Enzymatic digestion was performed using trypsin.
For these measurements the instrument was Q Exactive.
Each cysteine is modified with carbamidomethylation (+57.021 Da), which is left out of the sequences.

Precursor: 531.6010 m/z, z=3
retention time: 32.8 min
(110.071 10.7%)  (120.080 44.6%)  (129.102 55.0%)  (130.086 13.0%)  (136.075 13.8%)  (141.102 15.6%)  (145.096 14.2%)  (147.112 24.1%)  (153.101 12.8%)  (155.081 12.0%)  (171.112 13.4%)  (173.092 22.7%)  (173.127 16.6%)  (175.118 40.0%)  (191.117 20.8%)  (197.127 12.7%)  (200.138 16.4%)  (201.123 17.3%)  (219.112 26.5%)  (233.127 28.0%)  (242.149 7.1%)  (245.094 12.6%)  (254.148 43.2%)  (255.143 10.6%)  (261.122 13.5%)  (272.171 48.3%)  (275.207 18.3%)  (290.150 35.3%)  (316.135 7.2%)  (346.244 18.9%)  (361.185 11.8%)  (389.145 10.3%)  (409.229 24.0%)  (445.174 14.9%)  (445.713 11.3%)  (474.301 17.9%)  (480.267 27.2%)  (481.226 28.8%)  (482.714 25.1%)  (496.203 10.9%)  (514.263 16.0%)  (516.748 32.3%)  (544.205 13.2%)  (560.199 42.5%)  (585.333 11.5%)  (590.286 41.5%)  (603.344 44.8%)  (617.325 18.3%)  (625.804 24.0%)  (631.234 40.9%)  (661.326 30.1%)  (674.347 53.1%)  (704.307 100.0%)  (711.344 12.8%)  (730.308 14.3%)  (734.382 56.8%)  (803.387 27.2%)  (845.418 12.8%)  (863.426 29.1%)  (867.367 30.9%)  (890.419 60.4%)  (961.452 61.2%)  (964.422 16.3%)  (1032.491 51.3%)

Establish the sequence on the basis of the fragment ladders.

Given a precursor m/z of 531.6010 and a charge of 3+, the neutral mass equals 1591.781 Da.

Beginning at water plus a proton (19.018), read the y ions from the C-terminus:
y1 175.118: +156.100 = R
y2 272.171: +97.053 = P
y3 409.229: +137.058 = H
y4 480.267: +71.038 = A
y5 617.325: +137.058 = H
y6 674.347: +57.022 = G
y7 803.387: +129.040 = E
y8 890.419: +87.032 = S
y9 961.452: +71.033 = A
y10 1032.491: +71.039 = A
Whole peptide (MH+) minus the last y ion: 560.30 = a gap of unknown composition

These singly charged ions give only part of the sequence: (560.30 Da)AASEGHAHPR.

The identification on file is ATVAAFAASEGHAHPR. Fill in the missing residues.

ATVAAF accounts for the 560.30 gap (calc. 560.296).
Peptide mass: 1591.786 Da (calculated).

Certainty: confident, 99%
Ions assigned: imm. H at 110.071; imm. F at 120.080; a2 at 145.096; b2-18 at 155.081; int. VA at 171.112; b2 at 173.092; int. TV-28 at 173.127; y1 at 175.118; int. AF-28 at 191.117; int. TV at 201.123; int. AF at 219.112; int. VAA at 242.149; b3-18 at 254.148; y2-17 at 255.143; y2 at 272.171; int. AAF at 290.150; int. AAFA at 361.185; y3 at 409.229; y8^2 at 445.713; y4 at 480.267; y10^2 at 516.748; y11^2 at 590.286; y5 at 617.325; y12^2 at 625.804; y6 at 674.347; y7 at 803.387; y8 at 890.419; y9 at 961.452; y10 at 1032.491
Probable second peptide in the scan: APM[Oxidation]AEDVEMEQAKK/3 at m/z 531.58, with y1 at 147.112; y2 at 275.207; y3 at 346.244; y4 at 474.301; y5 at 603.344; b6 at 631.234; b7 at 730.308; y6 at 734.382; y7 at 863.426